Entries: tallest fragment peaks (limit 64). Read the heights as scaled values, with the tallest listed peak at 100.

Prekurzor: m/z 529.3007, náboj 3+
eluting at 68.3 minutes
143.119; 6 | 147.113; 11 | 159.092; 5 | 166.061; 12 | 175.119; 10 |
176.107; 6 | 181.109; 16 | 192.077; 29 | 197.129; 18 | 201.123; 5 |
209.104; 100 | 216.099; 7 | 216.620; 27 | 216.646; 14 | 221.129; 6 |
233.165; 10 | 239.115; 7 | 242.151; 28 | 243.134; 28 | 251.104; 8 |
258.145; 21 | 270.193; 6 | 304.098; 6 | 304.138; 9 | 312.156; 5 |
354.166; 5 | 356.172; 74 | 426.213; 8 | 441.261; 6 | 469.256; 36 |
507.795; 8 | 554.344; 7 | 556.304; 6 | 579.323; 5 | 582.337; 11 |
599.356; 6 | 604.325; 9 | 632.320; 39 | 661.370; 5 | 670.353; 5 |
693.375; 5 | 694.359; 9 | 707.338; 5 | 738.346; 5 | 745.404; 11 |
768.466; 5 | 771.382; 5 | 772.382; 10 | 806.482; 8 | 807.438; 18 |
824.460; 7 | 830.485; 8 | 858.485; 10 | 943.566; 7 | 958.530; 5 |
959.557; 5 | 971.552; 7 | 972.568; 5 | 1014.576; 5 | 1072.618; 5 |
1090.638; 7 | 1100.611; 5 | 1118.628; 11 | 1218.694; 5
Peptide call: AHFLYILRPSQQL, firm
Precursor error: +1.7 ppm
Matched intensity: 49%
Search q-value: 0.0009
From protein: Dickkopf like acrosomal protein 1 (DKKL1, A0A3Q1MP85)
Observed mass: 1584.880 Da
Order taken from the database: A1-H2, P9-L13
Peak identities:
m/z 209.104: b2
m/z 356.172: b3
m/z 469.256: b4
m/z 632.320: b5
m/z 745.404: b6
m/z 858.485: b7
m/z 507.795: b8(2+)
m/z 242.151: y2-H2O
m/z 243.134: y2-NH3
m/z 824.460: y7-NH3
m/z 1100.611: y9-NH3
m/z 181.109: a2
m/z 441.261: a4
m/z 604.325: a5
m/z 216.099: int. SQ
m/z 270.193: int. LR

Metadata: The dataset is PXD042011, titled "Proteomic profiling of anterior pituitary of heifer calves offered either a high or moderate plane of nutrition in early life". Derived from Bos taurus. Conditions of this sample: material: anterior pituitary; time: 21 weeks of age. Digestion protease: trypsin. Acquisition: HCD on Q Exactive HF.